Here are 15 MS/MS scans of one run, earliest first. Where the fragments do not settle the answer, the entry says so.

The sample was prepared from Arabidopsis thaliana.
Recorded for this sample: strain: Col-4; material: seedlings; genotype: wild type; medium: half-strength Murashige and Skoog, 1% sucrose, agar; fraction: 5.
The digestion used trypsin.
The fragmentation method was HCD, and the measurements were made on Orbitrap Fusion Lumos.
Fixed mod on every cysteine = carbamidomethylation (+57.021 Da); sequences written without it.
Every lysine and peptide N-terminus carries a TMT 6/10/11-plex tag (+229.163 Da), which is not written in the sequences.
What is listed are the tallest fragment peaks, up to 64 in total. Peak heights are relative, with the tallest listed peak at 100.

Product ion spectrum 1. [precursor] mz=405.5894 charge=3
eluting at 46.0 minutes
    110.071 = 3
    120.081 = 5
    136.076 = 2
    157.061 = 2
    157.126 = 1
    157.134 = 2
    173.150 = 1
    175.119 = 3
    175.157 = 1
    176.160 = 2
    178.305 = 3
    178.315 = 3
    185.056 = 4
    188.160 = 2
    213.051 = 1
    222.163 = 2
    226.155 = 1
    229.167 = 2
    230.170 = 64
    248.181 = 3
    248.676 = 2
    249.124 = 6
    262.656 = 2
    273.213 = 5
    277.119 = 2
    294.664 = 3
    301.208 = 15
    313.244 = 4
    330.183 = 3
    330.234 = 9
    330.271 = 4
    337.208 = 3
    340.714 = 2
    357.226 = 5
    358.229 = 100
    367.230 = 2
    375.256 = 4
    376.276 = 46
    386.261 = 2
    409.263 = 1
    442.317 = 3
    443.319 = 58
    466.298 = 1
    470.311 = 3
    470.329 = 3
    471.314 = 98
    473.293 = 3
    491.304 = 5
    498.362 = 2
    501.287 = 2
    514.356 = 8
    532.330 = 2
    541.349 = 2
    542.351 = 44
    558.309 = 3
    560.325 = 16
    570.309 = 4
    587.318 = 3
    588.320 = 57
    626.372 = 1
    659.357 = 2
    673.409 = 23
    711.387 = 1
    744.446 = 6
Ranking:
1) AGIALS[Dehydrated]DK (strong)
2) AGIALSD[Dehydrated]K (very weak)
These differ only in where the modification sits.
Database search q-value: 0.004 | Order not shown by the fragments: none
Fragment annotation, assuming the first:
376.276 → y1+
491.304 → y2+
560.325 → y3+
673.409 → y4+
337.208 → y4++
744.446 → y5+
301.208 → b1+
358.229 → b2+
471.314 → b3+
542.351 → b4+
473.293 → y2-H2O+
273.213 → a1+
330.234 → a2+
443.319 → a3+
514.356 → a4+
157.061 → int. S[Dehydrated]D-CO
185.056 → int. S[Dehydrated]D
230.170 → intact tag

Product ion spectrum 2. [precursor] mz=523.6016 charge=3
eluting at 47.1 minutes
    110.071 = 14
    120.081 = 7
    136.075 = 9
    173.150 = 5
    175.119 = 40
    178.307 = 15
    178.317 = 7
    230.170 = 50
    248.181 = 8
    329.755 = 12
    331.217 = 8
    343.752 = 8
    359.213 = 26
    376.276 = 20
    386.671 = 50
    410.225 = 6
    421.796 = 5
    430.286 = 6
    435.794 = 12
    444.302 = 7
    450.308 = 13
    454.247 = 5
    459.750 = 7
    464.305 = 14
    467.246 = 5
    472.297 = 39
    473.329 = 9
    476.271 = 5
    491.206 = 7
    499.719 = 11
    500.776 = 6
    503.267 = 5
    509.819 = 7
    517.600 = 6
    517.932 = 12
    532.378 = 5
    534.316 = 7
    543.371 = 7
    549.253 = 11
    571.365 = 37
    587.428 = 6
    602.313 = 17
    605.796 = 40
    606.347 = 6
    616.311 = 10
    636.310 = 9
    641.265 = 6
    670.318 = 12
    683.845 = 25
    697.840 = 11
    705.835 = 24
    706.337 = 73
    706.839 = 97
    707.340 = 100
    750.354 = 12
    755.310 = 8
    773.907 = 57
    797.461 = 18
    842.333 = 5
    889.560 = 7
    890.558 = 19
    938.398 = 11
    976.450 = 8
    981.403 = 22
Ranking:
1) EIVPENPNSYR, carrying a sodium ion in place of a proton (+21.982 Da) at an undetermined site (strong)
Fragment annotation:
175.119 → y1+
636.310 → y5+
750.354 → y6+
499.719 → y8++
549.253 → y9++
605.796 → y10++
359.213 → b1+
472.297 → b2+
571.365 → b3+
981.403 → y8-NH3+
491.206 → y8-NH3++
331.217 → a1+
444.302 → a2+
543.371 → a3+
517.600 → parent-H2O+++
136.075 → Imm-Y
230.170 → intact tag

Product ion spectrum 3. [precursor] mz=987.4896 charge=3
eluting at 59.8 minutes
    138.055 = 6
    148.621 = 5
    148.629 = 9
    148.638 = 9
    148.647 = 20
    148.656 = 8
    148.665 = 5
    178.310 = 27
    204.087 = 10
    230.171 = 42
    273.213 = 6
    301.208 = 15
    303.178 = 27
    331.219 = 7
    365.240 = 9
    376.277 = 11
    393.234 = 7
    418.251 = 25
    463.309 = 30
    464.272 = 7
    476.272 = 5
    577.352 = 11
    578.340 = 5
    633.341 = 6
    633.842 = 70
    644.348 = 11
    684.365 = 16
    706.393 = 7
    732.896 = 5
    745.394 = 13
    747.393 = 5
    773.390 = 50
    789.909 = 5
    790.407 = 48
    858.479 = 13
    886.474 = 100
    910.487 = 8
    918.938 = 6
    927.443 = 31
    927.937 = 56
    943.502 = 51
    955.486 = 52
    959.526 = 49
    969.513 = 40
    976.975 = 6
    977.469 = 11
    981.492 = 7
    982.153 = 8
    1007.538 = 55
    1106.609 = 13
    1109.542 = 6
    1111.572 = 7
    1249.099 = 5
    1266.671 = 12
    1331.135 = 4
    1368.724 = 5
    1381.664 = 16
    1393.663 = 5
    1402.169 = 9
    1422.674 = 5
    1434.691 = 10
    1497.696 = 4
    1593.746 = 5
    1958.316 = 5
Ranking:
1) AYGSGKEDTPN[Deamidated]CDVPGFENSK (very strong)
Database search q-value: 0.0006 | Order not shown by the fragments: G3-D8, C12-D13, G16-F17
Fragment annotation:
376.277 → y1+
463.309 → y2+
577.352 → y3+
706.393 → y4+
910.487 → y6+
1007.538 → y7+
1106.609 → y8+
1381.664 → y10+
1593.746 → y12+
1249.099 → y19++
301.208 → b1+
464.272 → b2+
1266.671 → b8+
633.842 → b8++
684.365 → b9++
732.896 → b10++
790.407 → b11++
927.937 → b13++
977.469 → b14++
918.938 → b13-H2O++
273.213 → a1+
981.492 → parent-H2O+++
230.171 → intact tag

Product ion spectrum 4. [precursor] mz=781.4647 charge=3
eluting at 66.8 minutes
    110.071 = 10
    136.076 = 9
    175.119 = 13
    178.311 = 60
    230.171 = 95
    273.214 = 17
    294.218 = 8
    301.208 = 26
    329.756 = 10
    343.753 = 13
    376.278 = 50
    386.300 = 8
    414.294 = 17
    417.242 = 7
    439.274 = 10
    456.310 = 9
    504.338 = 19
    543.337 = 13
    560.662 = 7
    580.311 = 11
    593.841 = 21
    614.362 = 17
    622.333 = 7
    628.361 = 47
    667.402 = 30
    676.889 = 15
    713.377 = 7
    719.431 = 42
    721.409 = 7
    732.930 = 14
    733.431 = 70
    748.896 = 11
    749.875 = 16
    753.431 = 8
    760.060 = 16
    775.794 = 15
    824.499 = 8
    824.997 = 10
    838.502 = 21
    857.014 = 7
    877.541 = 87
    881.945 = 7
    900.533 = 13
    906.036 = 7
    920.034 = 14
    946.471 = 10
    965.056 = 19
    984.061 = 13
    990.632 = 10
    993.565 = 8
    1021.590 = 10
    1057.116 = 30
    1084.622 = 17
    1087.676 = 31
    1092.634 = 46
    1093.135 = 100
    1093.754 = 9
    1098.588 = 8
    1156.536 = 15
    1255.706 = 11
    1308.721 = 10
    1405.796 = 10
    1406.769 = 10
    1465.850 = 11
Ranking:
1) AIESND[Dehydrated]GKPLPLYQK (moderate)
2) AIES[Dehydrated]NDGKPLPLYQK (very weak)
These differ only in where the modification sits.
Fragment annotation, assuming the first:
376.278 → y1+
504.338 → y2+
667.402 → y3+
877.541 → y5+
439.274 → y5++
990.632 → y6+
1087.676 → y7+
857.014 → y11++
900.533 → y12++
965.056 → y13++
1021.590 → y14++
301.208 → b1+
414.294 → b2+
543.337 → b3+
1255.706 → b8+
628.361 → b8++
676.889 → b9++
1465.850 → b10+
733.431 → b10++
838.502 → b12++
920.034 → b13++
984.061 → b14++
273.214 → a1+
386.300 → a2+
775.794 → parent-NH3+++
136.076 → Imm-Y
230.171 → intact tag

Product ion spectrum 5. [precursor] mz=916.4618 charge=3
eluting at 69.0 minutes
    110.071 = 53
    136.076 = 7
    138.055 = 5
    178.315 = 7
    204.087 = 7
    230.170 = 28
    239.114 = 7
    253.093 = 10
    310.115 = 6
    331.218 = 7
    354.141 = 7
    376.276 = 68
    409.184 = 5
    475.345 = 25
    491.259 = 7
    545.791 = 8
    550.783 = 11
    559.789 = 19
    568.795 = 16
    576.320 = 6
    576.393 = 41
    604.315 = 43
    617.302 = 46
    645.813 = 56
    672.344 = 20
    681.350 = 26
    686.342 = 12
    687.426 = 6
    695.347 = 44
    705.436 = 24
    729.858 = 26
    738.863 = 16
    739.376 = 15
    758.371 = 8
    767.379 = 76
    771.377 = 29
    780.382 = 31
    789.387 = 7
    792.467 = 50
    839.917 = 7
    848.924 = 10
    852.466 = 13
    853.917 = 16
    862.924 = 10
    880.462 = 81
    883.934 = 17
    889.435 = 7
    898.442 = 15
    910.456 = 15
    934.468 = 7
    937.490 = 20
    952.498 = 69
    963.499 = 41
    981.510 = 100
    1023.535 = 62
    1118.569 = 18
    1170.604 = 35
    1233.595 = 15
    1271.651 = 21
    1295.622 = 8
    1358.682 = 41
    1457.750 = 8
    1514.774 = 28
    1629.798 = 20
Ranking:
1) TSGEYLTHN[Deamidated]GVSTFACSETVK (very strong)
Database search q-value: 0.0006 | Order not shown by the fragments: S2-G3
Fragment annotation:
376.276 → y1+
475.345 → y2+
576.393 → y3+
705.436 → y4+
792.467 → y5+
952.498 → y6+
1023.535 → y7+
1170.604 → y8+
1271.651 → y9+
1358.682 → y10+
1457.750 → y11+
1514.774 → y12+
1629.798 → y13+
883.934 → y14++
758.371 → y18+++
331.218 → b1+
604.315 → b4+
767.379 → b5+
880.462 → b6+
981.510 → b7+
1118.569 → b8+
559.789 → b8++
1233.595 → b9+
617.302 → b9++
645.813 → b10++
695.347 → b11++
738.863 → b12++
789.387 → b13++
862.924 → b14++
898.442 → b15++
687.426 → y4-H2O+
963.499 → b7-H2O+
550.783 → b8-H2O++
686.342 → b11-H2O++
729.858 → b12-H2O++
780.382 → b13-H2O++
853.917 → b14-H2O++
889.435 → b15-H2O++
576.320 → a4+
852.466 → a6+
910.456 → parent-H2O+++
239.114 → int. TH
253.093 → int. HN[Deamidated]
310.115 → int. HN[Deamidated]G
354.141 → int. THN[Deamidated]
409.184 → int. HN[Deamidated]GV
110.071 → Imm-H
136.076 → Imm-Y
230.170 → intact tag

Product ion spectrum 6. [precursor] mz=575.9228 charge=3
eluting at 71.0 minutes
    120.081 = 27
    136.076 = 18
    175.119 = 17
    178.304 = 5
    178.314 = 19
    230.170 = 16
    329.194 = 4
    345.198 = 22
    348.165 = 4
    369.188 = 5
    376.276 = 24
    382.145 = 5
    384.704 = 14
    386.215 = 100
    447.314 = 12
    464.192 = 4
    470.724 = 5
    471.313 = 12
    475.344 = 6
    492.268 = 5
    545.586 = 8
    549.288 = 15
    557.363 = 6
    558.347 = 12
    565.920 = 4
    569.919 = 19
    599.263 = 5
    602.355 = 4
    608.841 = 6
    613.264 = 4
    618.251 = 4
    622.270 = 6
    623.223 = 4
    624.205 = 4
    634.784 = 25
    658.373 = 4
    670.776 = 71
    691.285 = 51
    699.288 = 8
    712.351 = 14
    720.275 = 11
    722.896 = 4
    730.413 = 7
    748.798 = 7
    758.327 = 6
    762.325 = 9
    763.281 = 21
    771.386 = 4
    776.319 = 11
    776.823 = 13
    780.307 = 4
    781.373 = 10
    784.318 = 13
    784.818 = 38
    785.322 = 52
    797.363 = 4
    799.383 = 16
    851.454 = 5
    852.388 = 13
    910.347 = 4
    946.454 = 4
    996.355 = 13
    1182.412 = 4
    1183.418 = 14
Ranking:
1) DFGYSFPCDGPGR with a sodium ion in place of a proton (+21.982 Da); the site is not settled (strong)
Fragment annotation:
175.119 → y1+
329.194 → y3+
386.215 → y4+
780.307 → y7+
464.192 → y8++
691.285 → y12++
345.198 → b1+
492.268 → b2+
549.288 → b3+
712.351 → b4+
799.383 → b5+
946.454 → b6+
369.188 → y4-NH3+
763.281 → y7-NH3+
382.145 → y7-NH3++
910.347 → y8-NH3+
781.373 → b5-H2O+
771.386 → a5+
569.919 → parent-H2O+++
120.081 → Imm-F
136.076 → Imm-Y
230.170 → intact tag

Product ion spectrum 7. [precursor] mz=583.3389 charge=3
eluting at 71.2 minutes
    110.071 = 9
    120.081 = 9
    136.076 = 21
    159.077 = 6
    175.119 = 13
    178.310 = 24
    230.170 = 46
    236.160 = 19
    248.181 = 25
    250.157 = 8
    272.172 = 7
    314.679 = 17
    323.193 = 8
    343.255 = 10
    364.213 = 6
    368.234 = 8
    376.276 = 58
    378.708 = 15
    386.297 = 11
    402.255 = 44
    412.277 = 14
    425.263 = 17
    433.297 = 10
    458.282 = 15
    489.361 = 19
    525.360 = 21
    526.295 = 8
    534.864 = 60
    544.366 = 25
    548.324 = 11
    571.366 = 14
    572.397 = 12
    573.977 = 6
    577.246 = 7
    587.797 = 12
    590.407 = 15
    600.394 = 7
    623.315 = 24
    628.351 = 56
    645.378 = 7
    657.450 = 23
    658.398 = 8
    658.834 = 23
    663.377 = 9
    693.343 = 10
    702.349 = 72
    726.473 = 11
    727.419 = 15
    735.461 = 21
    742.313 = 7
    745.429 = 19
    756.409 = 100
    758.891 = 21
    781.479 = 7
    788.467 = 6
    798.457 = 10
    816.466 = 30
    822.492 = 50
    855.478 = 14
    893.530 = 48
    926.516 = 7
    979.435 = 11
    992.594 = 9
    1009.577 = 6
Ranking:
1) ATPEQVASYT[Dehydrated]LK (moderate)
2) ATPEQVAS[Dehydrated]YTLK (very weak)
These differ only in where the modification sits.
Fragment annotation, assuming the first:
376.276 → y1+
489.361 → y2+
572.397 → y3+
735.461 → y4+
368.234 → y4++
822.492 → y5+
893.530 → y6+
992.594 → y7+
402.255 → b2+
628.351 → b4+
756.409 → b5+
855.478 → b6+
926.516 → b7+
136.076 → Imm-Y
230.170 → intact tag

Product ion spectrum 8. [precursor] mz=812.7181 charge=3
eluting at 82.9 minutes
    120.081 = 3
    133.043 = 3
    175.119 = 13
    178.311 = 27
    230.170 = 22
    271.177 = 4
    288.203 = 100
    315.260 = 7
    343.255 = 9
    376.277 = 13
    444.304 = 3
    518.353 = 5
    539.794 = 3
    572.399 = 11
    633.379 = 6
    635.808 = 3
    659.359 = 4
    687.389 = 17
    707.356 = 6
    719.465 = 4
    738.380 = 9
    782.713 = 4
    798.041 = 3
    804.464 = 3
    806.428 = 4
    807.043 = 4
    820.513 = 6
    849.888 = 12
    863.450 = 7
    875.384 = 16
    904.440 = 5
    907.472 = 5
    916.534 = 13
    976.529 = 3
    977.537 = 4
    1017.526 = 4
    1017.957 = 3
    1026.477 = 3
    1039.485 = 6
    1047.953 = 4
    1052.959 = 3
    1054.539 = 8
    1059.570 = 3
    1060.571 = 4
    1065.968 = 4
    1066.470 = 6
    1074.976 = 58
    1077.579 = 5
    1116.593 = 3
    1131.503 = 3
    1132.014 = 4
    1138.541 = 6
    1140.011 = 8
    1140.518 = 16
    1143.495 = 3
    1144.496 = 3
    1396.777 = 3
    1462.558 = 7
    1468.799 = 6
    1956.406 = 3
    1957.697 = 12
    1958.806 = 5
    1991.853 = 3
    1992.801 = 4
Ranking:
1) LTQDGCIVCPSTDSTFDLR and a sodium ion in place of a proton (+21.982 Da), position not fixed by the fragments (strong)
Fragment annotation:
175.119 → y1+
288.203 → y2+
738.380 → y6+
875.384 → y7+
343.255 → b1+
444.304 → b2+
687.389 → b4+
904.440 → b6+
1017.526 → b7+
1116.593 → b8+
271.177 → y2-NH3+
1143.495 → y10-NH3+
315.260 → a1+
807.043 → parent-NH3+++
120.081 → Imm-F
133.043 → Imm-C(cam)
230.170 → intact tag
1144.496 → y10-NH3+ isotope

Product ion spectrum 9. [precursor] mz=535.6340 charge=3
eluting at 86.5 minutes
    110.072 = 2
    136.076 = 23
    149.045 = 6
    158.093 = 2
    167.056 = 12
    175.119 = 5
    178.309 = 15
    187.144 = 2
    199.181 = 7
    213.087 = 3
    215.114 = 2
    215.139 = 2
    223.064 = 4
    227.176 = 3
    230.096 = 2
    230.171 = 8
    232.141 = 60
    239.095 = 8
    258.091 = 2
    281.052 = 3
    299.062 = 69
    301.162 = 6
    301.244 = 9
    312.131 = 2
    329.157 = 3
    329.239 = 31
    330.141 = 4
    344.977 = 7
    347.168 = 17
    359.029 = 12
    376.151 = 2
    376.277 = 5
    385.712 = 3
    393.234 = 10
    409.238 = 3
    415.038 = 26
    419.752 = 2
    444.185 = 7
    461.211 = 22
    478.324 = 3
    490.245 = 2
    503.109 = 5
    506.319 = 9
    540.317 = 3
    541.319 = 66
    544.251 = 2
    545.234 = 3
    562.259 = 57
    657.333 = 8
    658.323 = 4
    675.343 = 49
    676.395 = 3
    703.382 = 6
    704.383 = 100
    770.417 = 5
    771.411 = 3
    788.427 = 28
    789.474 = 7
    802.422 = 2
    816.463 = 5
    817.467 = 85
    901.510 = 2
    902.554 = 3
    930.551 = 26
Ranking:
1) VPDYLLLTNN[Deamidated]GR (very strong)
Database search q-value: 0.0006 | Order not shown by the fragments: P2-D3
Fragment annotation:
175.119 → y1+
232.141 → y2+
347.168 → y3+
461.211 → y4+
562.259 → y5+
675.343 → y6+
788.427 → y7+
901.510 → y8+
329.239 → b1+
541.319 → b3+
704.383 → b4+
817.467 → b5+
930.551 → b6+
158.093 → y1-NH3+
215.114 → y2-NH3+
329.157 → y3-H2O+
330.141 → y3-NH3+
444.185 → y4-NH3+
544.251 → y5-H2O+
545.234 → y5-NH3+
657.333 → y6-H2O+
770.417 → y7-H2O+
385.712 → y7-H2O++
301.244 → a1+
789.474 → a5+
902.554 → a6+
187.144 → int. LT-CO
199.181 → int. LL-CO
213.087 → int. PD
215.139 → int. LT
227.176 → int. LL
376.151 → int. PDY
136.076 → Imm-Y
230.171 → intact tag

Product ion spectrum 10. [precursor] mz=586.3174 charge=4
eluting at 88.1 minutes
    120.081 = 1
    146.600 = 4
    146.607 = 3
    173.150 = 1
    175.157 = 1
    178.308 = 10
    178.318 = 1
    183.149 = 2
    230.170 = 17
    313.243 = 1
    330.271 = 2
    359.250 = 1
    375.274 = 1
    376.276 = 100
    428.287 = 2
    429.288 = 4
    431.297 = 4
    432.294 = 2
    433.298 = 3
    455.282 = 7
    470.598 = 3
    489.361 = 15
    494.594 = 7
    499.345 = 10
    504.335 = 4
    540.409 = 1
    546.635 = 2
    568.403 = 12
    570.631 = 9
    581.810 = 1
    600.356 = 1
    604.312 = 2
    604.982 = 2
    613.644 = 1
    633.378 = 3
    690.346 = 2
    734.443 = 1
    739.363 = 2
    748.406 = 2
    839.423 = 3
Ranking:
1) GPAPLSLALAHADIDEAGK with a calcium ion in place of two protons (+37.947 Da); the site is not settled (weak)
Fragment annotation:
376.276 → y1+
433.298 → y2+
504.335 → y3+
633.378 → y4+
748.406 → y5+
739.363 → y12++
839.423 → y14++
455.282 → b3+
359.250 → y1-NH3+
734.443 → b6-H2O+
581.810 → parent-H2O++++
230.170 → intact tag

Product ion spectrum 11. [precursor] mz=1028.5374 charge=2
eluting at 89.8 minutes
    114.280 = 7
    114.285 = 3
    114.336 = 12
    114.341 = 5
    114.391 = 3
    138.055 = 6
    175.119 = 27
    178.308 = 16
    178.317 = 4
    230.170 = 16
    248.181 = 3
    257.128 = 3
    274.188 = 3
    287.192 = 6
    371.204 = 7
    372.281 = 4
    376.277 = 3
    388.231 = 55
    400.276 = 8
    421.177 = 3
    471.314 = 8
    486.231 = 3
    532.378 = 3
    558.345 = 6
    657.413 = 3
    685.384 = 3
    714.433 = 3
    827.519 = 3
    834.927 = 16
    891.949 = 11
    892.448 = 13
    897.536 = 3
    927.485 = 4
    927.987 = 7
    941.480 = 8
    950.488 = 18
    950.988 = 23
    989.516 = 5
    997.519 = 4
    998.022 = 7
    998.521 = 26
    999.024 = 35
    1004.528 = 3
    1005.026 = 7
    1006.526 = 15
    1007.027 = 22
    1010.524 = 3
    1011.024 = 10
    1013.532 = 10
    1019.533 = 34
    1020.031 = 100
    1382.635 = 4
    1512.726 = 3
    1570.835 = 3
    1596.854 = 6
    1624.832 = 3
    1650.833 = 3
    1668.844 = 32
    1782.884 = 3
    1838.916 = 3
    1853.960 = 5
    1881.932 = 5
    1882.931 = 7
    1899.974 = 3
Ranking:
1) GLASVGLTSLQSGMDNVR with a sodium ion in place of a proton (+21.982 Da) (unlocalised) (strong)
Fragment annotation:
175.119 → y1+
274.188 → y2+
388.231 → y3+
287.192 → b1+
400.276 → b2+
471.314 → b3+
558.345 → b4+
657.413 → b5+
714.433 → b6+
827.519 → b7+
1668.844 → b15+
1782.884 → b16+
371.204 → y3-NH3+
1382.635 → y13-NH3+
1650.833 → b15-H2O+
372.281 → a2+
1019.533 → parent-H2O++
1020.031 → parent-NH3++
230.170 → intact tag

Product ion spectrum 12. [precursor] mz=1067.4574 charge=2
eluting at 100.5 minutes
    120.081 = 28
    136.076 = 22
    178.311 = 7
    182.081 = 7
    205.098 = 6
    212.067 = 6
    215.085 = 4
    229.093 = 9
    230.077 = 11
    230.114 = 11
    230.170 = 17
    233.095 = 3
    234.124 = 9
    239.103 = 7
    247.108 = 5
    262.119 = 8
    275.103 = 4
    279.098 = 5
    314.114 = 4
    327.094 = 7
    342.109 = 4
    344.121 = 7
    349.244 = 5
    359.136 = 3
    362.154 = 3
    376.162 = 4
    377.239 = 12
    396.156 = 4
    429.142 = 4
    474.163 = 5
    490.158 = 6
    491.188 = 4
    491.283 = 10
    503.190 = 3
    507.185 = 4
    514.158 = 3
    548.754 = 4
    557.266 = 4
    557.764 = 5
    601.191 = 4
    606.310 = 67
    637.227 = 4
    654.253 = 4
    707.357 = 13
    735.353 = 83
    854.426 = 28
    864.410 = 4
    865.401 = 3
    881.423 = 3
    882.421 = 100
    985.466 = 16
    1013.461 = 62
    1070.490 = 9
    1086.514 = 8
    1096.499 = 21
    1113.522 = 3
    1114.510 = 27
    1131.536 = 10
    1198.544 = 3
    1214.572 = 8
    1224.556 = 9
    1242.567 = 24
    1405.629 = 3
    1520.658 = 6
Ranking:
1) FNDEFMTQYDNNFGY (very strong)
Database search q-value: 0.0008 | Order not shown by the fragments: N11-F13
Fragment annotation:
182.081 → y1+
239.103 → y2+
377.239 → b1+
491.283 → b2+
606.310 → b3+
735.353 → b4+
882.421 → b5+
1013.461 → b6+
1114.510 → b7+
1242.567 → b8+
1405.629 → b9+
1520.658 → b10+
864.410 → b5-H2O+
865.401 → b5-NH3+
1096.499 → b7-H2O+
1224.556 → b8-H2O+
349.244 → a1+
707.357 → a4+
854.426 → a5+
985.466 → a6+
1086.514 → a7+
1214.572 → a8+
205.098 → int. FG
215.085 → int. MT-H2O
229.093 → int. NN
230.077 → int. ND
230.114 → int. TQ
233.095 → int. MT
234.124 → int. NF-CO
262.119 → int. NF
279.098 → int. YD
344.121 → int. DNN
376.162 → int. NNF
491.188 → int. DNNF
507.185 → int. YDNN
120.081 → Imm-F
136.076 → Imm-Y
230.170 → intact tag

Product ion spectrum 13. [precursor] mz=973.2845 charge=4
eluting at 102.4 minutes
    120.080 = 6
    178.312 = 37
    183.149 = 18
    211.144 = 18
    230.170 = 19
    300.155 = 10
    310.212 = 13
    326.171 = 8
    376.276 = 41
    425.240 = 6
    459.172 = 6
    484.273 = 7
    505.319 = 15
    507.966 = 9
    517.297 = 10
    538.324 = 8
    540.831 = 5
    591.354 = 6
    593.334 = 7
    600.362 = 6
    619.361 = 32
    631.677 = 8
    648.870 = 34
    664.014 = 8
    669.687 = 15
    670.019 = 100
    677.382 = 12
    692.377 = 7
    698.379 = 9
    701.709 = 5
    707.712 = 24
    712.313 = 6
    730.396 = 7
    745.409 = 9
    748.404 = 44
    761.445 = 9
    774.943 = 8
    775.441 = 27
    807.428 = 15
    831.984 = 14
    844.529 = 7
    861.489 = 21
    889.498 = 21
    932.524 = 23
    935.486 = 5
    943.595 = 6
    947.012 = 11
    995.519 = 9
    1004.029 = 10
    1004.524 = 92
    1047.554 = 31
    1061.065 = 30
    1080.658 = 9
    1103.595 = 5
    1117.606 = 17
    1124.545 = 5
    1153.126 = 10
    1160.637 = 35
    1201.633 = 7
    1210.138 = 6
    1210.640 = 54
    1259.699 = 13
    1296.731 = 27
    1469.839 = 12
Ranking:
1) KQEVHTN[Deamidated]GPVLDDDILADPLVIDAIENEK selected as M+1 (strong)
Order not shown by the fragments: K1-E3, P19-L20
Fragment annotation:
376.276 → y1+
505.319 → y2+
619.361 → y3+
748.404 → y4+
861.489 → y5+
932.524 → y6+
1047.554 → y7+
1160.637 → y8+
1259.699 → y9+
1469.839 → y11+
844.529 → b3+
943.595 → b4+
1080.658 → b5+
540.831 → b5++
591.354 → b6++
1296.731 → b7+
648.870 → b7++
677.382 → b8++
484.273 → b9+++
775.441 → b10++
517.297 → b10+++
831.984 → b11++
889.498 → b12++
593.334 → b12+++
947.012 → b13++
631.677 → b13+++
1004.524 → b14++
670.019 → b14+++
1061.065 → b15++
707.712 → b15+++
1117.606 → b16++
745.409 → b16+++
1153.126 → b17++
1210.640 → b18++
807.428 → b18+++
730.396 → y4-H2O+
995.519 → b14-H2O++
1201.633 → b18-H2O++
183.149 → int. PL-CO
211.144 → int. PL
300.155 → int. LAD
310.212 → int. PVL
326.171 → int. DPL
425.240 → int. PVLD
459.172 → int. LDDD
538.324 → int. PLVID
230.170 → intact tag

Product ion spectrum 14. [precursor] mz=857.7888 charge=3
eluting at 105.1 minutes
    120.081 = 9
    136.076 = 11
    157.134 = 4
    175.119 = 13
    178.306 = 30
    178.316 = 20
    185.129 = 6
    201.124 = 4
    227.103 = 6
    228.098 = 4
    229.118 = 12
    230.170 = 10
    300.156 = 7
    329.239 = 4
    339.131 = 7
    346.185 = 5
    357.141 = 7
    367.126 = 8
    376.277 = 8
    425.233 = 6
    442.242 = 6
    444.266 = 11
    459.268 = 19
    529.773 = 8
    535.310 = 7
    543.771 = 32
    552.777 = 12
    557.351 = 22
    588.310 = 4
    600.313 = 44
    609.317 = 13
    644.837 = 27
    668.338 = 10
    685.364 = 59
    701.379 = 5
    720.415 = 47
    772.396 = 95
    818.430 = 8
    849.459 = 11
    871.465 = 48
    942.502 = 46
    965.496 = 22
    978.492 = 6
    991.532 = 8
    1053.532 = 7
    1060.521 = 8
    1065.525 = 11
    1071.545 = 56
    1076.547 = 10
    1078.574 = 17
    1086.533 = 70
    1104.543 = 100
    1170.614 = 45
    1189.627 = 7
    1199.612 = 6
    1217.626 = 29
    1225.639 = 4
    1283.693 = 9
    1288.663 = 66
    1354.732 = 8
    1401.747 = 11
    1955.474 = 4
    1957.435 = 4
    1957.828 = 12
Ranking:
1) VDLYEN[Ammonia-loss]GTIAIVEAVSPELGNR (moderate)
Fragment annotation:
175.119 → y1+
346.185 → y3+
459.268 → y4+
588.310 → y5+
685.364 → y6+
772.396 → y7+
871.465 → y8+
942.502 → y9+
1071.545 → y10+
1170.614 → y11+
1283.693 → y12+
1354.732 → y13+
329.239 → b1+
444.266 → b2+
557.351 → b3+
720.415 → b4+
849.459 → b5+
1104.543 → b8+
1217.626 → b9+
1288.663 → b10+
1401.747 → b11+
442.242 → y4-NH3+
668.338 → y6-NH3+
1053.532 → y10-H2O+
1086.533 → b8-H2O+
1199.612 → b9-H2O+
1076.547 → a8+
1189.627 → a9+
157.134 → int. IA-CO
185.129 → int. IA
201.124 → int. DL-CO
227.103 → int. PE
229.118 → int. DL
300.156 → int. VEA
136.076 → Imm-Y
230.170 → intact tag

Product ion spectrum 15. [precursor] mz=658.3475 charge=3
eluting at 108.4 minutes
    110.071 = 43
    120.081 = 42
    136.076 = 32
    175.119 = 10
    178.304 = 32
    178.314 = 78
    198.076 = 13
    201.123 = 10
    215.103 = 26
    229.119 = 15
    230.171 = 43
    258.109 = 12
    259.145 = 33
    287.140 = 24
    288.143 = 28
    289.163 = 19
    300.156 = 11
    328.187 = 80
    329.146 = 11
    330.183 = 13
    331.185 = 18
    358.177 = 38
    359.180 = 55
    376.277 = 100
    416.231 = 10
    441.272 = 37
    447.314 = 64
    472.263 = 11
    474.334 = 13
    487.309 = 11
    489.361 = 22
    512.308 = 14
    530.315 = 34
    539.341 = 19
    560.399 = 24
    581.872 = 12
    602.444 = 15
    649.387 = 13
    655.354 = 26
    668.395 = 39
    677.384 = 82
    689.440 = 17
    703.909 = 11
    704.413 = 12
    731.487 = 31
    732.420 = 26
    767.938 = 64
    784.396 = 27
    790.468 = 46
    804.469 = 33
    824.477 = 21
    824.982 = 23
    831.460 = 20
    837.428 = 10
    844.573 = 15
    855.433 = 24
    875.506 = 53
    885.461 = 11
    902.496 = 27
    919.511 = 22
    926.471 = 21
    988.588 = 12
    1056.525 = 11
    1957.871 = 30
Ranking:
1) VSNFLEQAAEGLVD[Dehydrated]GGR (strong)
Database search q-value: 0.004 | Order not shown by the fragments: V1-N3, G11-D14
Fragment annotation:
175.119 → y1+
289.163 → y3+
655.354 → y7+
784.396 → y8+
855.433 → y9+
926.471 → y10+
530.315 → b3+
677.384 → b4+
790.468 → b5+
919.511 → b6+
837.428 → y9-H2O+
512.308 → b3-H2O+
649.387 → a4+
258.109 → int. AEG
300.156 → int. EGL
329.146 → int. EQA
120.081 → Imm-F
230.171 → intact tag